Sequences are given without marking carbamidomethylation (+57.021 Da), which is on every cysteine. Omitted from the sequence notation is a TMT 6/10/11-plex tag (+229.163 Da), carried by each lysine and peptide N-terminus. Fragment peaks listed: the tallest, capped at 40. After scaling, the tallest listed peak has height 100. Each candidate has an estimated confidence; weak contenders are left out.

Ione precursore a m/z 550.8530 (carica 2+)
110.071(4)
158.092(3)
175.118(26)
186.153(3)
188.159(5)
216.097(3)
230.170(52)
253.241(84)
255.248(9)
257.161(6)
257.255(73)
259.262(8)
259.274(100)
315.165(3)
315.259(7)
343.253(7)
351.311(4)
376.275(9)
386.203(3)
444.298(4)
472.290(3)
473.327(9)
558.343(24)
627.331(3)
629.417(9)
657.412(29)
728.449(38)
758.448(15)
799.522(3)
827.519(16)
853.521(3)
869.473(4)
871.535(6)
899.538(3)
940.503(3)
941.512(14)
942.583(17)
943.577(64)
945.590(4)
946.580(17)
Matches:
1) LTNVAVVR (0.99)
Modified residues: only the fixed ones
Formula: C46[13C]4H90N13[15N]O13
Mass error: -0.2 ppm
Cleavages seen: 7 of 7
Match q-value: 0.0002
Species: Mytilus galloprovincialis
Observed mass: 1099.691 Da
Order not shown by the fragments: none
Peak assignments: 158.092 (y1-NH3+); 175.118 (y1+); 230.170 (cleaved tag); 257.161 (y2-NH3+); 315.165 (int TNV); 315.259 (a1+); 343.253 (b1+); 386.203 (int TNVA); 444.298 (b2+); 558.343 (b3+); 629.417 (a4+); 657.412 (b4+); 728.449 (b5+); 758.448 (y7+); 799.522 (a6+); 827.519 (b6+)

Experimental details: Organism(s): Mytilus galloprovincialis. Experimental condition: run type: fraction series; material: gills; mixed conditions: control, solvent control (acetone) and TDCPP 10 µg/L at 7 and 28 days; extract: high pH reversed-phase peptide fraction; fraction: fraction 7. Peptides were generated by digestion with trypsin. Recorded on LTQ Orbitrap Elite.